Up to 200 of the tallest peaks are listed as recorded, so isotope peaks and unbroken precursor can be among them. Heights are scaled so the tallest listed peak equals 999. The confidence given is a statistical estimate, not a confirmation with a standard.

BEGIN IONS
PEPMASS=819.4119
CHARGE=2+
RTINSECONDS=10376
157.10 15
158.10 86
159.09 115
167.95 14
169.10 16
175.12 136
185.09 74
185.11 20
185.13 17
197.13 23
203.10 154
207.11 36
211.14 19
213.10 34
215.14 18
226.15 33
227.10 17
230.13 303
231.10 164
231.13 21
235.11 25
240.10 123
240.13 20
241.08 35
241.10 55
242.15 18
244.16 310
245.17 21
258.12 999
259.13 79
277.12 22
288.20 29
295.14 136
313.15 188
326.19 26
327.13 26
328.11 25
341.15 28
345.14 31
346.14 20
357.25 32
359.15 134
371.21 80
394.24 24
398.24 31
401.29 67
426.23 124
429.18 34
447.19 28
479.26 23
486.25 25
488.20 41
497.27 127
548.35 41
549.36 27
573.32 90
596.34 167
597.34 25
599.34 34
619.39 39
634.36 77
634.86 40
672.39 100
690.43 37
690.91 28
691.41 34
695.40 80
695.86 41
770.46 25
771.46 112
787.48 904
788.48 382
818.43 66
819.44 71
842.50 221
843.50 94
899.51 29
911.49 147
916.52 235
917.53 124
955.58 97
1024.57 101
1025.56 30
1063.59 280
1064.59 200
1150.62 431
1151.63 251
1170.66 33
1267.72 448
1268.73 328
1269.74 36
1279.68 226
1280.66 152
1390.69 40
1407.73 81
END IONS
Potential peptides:
1) TEQESFEPAAFLLR (confident)
Molecular formula: C74H112N18O24
Calculated mass: 1636.8097 Da
Mass error: -0.3 ppm
Matched intensity: 41%
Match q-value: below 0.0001
Protein match: Dyp-type peroxidase C-terminal domain-containing protein (PA2765, Q9I078)
Organism: Pseudomonas aeruginosa
Precursor neutral mass: 1636.809 Da
Order not shown by the fragments: T1-E2
Assignments: y7 (787.48) | y10 (1150.62) | y7 13C (788.48) | y9 (1063.59) | y10 13C (1151.63) | y8 (916.52) | y11 (1279.68) | y9 13C (1064.59) | b2 (231.10) | a2 (203.10) | y1 (175.12) | b3 (359.15) | y8 13C (917.53) | y12 (1407.73) | y3 (401.29) | y12-NH3 2+ (695.86) | b4 (488.20) | y4 (548.35) | y12-NH3 (1390.69) | y5 (619.39) | y6 (690.43) | int(QES) (345.14) | y2 (288.20) | b3-H2O (341.15) | y4 13C (549.36) | int(QES-H2O) (327.13) | y7-NH3 (770.46) | y7 2+ (394.24) | int(PAA) (240.13)
Probable second peptide in the scan: WAIPSQIAVVTDIPK, charge 2, m/z 819.47; its peaks: y2 (244.16) | b2 (258.12) | y3 (357.25) | b3 (371.21) | y5 (573.32) | y6 (672.39) | y7 (771.46) | y8 (842.50) | y9 (955.58) | y11 (1170.66) | y12 (1267.72)

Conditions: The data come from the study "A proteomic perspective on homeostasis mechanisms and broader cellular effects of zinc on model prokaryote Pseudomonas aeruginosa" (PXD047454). Organism: Pseudomonas aeruginosa PAO1. The sample: material: cells; medium: M9 minimal medium; time: 16 h (mid-log phase). The digesting enzyme was trypsin. These spectra were measured on Q Exactive.